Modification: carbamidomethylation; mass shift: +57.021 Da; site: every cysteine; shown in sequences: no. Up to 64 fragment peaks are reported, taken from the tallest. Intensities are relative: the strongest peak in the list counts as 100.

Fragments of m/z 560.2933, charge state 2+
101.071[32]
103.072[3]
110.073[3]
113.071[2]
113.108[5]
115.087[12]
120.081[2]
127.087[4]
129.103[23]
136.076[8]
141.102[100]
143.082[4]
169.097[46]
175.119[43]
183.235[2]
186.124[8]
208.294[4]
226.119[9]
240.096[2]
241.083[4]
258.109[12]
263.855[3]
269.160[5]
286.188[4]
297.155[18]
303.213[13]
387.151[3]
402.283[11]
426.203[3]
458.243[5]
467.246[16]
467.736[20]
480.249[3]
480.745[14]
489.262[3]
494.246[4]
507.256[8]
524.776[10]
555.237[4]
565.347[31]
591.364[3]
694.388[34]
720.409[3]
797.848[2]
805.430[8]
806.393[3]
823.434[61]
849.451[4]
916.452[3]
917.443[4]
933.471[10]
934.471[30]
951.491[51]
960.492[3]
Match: [+26.0157]-AAQEEYVKR (confidence 50%)
Annotation: 101.07 -> imm(Q), 136.08 -> imm(Y), 141.10 -> a2, 169.10 -> b2, 175.12 -> y1, 240.10 -> internal-QE-H2O, 258.11 -> internal-QE, 269.16 -> a3, 286.19 -> y2-NH3, 297.16 -> b3, 303.21 -> y2, 387.15 -> internal-QEE, 402.28 -> y3, 426.20 -> b4, 467.25 -> y7-H2O++, 467.74 -> y7-NH3++, 555.24 -> b5, 565.35 -> y4, 694.39 -> y5, 805.43 -> y6-H2O, 823.43 -> y6, 933.47 -> y7-H2O, 934.47 -> y7-NH3, 951.49 -> y7

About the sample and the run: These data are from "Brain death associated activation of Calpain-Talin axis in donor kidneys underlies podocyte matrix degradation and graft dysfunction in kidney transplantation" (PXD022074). Derived from Homo sapiens. Recorded for this sample: run type: fraction series; material: kidney cortex biopsy, pooled; fraction: gel slice 15. enzyme=trypsin. The mass spectrometer was Q Exactive HF.